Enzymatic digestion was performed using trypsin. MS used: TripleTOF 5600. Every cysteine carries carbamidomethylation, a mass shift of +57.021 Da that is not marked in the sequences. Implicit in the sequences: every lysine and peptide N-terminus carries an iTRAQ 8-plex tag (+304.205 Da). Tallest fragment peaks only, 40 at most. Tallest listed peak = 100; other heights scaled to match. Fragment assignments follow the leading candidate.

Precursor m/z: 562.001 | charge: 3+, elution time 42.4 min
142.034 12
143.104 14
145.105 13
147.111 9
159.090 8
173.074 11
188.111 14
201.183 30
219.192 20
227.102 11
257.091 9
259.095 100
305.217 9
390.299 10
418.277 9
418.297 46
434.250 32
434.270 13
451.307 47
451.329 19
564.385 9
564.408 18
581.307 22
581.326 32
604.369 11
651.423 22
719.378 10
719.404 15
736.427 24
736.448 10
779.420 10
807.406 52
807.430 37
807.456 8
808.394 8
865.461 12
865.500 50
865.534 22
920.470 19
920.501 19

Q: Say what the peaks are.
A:
b1 434.250
y2 564.408
b2 581.326
y3 651.423
a4 779.420
b4 807.430
b5 920.501

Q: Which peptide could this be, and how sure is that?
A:
1. EFPELLSIK (confidence 99%)

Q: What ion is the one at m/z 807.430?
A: What appears at m/z 807.430 is b4, namely the first 4 residues (EFPE), charge 1+.